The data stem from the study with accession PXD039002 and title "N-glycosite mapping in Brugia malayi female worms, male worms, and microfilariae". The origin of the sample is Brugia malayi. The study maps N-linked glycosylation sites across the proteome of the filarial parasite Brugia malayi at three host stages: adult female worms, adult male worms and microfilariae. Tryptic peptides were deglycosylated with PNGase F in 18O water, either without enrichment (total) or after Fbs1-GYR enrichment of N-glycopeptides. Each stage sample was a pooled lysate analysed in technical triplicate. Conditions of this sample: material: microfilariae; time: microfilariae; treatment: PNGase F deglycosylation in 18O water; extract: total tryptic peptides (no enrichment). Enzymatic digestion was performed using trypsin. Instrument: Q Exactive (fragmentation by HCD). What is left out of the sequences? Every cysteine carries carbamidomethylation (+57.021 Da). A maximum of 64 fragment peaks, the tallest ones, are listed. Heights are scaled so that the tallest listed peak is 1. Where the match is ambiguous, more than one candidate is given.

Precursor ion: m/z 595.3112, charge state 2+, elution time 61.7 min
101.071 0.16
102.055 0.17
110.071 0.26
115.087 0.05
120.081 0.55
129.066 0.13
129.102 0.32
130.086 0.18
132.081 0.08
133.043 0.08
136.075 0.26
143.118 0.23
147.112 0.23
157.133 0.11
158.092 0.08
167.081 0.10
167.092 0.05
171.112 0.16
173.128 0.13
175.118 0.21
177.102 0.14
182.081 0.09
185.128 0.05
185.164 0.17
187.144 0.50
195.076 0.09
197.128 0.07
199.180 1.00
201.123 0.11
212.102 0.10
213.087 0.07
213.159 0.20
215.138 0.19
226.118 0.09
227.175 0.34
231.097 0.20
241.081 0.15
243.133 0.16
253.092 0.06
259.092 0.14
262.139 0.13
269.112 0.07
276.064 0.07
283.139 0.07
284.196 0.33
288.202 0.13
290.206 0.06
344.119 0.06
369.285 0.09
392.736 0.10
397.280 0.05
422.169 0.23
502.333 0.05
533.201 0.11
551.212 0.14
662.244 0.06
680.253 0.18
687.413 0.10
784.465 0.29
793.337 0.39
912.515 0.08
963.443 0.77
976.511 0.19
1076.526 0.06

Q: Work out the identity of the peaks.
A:
147.112: y1 +K
262.139: y2 +D
422.169: y3 +C
551.212: y4 +E
680.253: y5 +E
793.337: y6 +L
963.443: y8 +GI
1076.526: y9 +I
227.175: b2 +II
284.196: b3 +G
397.280: b4 +I
129.102: y1-H2O
130.086: y1-NH3
533.201: y4-H2O
662.244: y5-H2O
199.180: a2
369.285: a4
102.055: imm E
133.043: imm C(cam)

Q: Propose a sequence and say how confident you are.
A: IIGILEECDK, high, 99%

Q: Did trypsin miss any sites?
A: There are none.

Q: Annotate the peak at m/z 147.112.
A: mz=147.112; ion=y1; description=the last residue (K), charge 1+

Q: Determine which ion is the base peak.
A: Peak m/z 199.180 -> a2: the first 2 residues (II), charge 1+, minus CO.

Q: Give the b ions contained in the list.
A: b2, b3 and b4.